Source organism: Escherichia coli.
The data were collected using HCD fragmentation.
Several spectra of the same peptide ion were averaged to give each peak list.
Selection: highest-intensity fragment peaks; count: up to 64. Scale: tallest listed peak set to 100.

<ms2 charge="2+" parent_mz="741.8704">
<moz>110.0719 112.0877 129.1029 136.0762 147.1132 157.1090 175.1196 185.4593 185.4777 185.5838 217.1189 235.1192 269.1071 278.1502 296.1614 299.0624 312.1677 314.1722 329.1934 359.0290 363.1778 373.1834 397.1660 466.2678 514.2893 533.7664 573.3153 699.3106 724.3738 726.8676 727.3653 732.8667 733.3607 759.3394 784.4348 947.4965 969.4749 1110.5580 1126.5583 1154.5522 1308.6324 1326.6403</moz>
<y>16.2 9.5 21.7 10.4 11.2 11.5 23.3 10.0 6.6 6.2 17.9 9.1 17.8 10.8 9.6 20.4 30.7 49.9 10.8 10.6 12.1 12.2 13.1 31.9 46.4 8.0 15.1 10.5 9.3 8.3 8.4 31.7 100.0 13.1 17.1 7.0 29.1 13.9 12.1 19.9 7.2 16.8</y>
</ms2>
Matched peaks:
- imm. R-NH3, 112.0877
- imm. Y, 136.0762
- y1-H2O, 157.1090
- y1, 175.1196
- y3-NH3, 312.1677
- y3, 329.1934
- b3, 373.1834
- b5, 699.3106
- precursor-H2O 2+, 732.8667
- precursor-NH3 2+, 733.3607
- y8, 784.4348
- y9, 947.4965
- y10, 1110.5580
- a10, 1126.5583
- b10, 1154.5522
- b12, 1308.6324
- y12, 1326.6403
Suggested sequence: RSEYYPISSAPGR
Confidence in the match: 99%
Modified residues: none | Chemical formula: C65H99N19O21 | Monoisotopic mass: 1481.7263 Da | Intensity explained: 45% | Stretches of unproven order: S2-E3, P6-A10, P11-G12